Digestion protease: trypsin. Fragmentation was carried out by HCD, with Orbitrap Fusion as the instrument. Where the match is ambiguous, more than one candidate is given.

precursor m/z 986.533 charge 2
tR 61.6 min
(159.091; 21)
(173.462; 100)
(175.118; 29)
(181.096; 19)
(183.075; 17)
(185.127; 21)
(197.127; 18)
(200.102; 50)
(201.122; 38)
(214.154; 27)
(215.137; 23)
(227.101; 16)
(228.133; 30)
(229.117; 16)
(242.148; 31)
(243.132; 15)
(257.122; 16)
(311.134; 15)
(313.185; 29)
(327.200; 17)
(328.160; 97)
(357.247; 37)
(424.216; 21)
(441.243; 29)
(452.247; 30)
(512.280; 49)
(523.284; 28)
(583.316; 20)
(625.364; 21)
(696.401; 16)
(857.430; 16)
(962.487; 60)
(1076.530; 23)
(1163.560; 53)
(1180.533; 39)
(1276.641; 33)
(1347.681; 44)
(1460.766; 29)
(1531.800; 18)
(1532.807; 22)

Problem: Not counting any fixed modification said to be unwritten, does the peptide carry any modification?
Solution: Negative.

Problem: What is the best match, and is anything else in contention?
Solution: AQQIAIALSNPENVASFAK, near certain

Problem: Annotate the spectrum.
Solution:
183.08: b2-NH3
185.13: int IA
200.10: b2
201.12: y2-NH3
214.15: int QI-CO
227.10: int PE
242.15: int QI
257.12: int QQ
311.13: b3-NH3
313.19: int QIA
328.16: b3
424.22: b4-NH3
441.24: b4
452.25: y4
512.28: b5
523.28: y5
625.36: b6
696.40: b7
962.49: y9
1076.53: y10
1163.56: y11
1276.64: y12
1347.68: y13
1460.77: y14
1531.80: y15
1532.81: y15+i

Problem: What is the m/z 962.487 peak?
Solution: The peak at m/z 962.487 comes from y9, that is, the last 9 residues (PENVASFAK), charge 1+.

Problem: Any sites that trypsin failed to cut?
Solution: None were missed.